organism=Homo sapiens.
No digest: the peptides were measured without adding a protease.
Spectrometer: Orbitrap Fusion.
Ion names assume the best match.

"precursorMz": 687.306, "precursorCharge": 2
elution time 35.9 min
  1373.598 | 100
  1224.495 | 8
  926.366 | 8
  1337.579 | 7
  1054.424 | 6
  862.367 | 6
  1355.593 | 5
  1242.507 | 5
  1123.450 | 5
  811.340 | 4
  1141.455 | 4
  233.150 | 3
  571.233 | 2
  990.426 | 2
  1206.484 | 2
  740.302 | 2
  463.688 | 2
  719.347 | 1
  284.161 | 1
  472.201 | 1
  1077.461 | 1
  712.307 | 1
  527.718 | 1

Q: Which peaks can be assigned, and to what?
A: y2+ 233.150 | b6+ 740.302 | b7+ 811.340 | b8+ 926.366 | b8++ 463.688 | b9+ 1054.424 | b9++ 527.718 | b10+ 1141.455 | b10++ 571.233 | b11+ 1242.507 | b4-H2O+ 472.201 | b8-CH4SO+ 862.367 | b9-CH4SO+ 990.426 | b10-CH4SO+ 1077.461 | b10-H2O+ 1123.450 | b11-H2O+ 1224.495 | a6+ 712.307 | precursor+ 1373.598

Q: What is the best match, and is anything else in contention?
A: AM[Oxidation]DRSYADQSTL
Confidence: almost certain
Other candidates: none in contention

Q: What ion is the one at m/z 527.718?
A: mz=527.718; ion=b9++; description=the first 9 residues (AMDRSYADQ), charge 2+

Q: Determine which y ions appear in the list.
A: y2.